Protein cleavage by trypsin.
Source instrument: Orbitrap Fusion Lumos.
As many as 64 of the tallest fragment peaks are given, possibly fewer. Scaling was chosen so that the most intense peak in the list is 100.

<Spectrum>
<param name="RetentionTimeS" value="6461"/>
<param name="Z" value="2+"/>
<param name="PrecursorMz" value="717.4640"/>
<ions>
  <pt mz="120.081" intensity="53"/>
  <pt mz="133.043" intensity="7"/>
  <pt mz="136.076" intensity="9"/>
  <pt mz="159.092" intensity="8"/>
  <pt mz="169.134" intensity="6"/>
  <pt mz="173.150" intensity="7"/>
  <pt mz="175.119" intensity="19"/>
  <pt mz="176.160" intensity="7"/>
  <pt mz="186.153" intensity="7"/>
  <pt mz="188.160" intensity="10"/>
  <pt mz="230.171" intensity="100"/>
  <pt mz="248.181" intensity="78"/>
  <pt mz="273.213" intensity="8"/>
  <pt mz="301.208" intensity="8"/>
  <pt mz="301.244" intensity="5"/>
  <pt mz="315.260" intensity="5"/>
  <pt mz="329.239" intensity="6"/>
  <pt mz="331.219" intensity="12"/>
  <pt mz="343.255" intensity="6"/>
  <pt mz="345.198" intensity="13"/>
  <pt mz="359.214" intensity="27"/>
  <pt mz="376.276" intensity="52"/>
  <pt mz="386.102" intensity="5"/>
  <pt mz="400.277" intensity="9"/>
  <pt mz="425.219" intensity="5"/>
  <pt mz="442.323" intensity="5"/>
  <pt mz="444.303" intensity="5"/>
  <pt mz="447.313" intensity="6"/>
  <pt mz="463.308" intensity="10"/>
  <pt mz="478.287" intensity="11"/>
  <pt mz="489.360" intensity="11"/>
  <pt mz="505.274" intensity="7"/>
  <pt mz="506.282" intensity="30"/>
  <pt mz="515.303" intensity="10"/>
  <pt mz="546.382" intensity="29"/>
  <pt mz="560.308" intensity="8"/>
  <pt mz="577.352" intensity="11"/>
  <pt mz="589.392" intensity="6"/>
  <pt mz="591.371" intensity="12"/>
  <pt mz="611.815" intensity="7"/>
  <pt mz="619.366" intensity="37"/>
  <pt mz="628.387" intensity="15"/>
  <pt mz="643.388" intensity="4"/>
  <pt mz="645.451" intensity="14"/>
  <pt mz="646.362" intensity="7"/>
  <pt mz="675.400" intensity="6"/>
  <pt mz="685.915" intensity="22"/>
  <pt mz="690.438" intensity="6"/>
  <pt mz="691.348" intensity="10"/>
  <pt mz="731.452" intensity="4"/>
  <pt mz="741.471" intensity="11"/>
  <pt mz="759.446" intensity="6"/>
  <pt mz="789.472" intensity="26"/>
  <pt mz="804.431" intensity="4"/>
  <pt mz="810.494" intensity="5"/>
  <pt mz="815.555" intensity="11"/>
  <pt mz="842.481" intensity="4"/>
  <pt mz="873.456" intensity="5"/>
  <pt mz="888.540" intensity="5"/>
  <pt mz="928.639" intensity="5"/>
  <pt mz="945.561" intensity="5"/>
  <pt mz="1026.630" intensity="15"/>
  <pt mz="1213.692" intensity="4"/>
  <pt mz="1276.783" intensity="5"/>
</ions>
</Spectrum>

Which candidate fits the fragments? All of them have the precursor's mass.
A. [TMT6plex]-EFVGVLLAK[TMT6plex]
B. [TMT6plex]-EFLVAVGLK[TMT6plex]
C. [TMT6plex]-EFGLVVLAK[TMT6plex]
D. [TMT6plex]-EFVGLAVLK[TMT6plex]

Select B ([TMT6plex]-EFLVAVGLK[TMT6plex]). Matching b and y ions: 5 for A, 12 for B, 5 for C and 6 for D.

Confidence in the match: 99%
Ions assigned:
- y1, 376.28
- y2, 489.36
- y3, 546.38
- y4, 645.45
- y6, 815.56
- y7, 928.64
- b1, 359.21
- b2, 506.28
- b3, 619.37
- b5, 789.47
- b6, 888.54
- b7, 945.56
- a1, 331.22
- a2, 478.29
- a3, 591.37
- imm F, 120.08
- whole tag, 230.17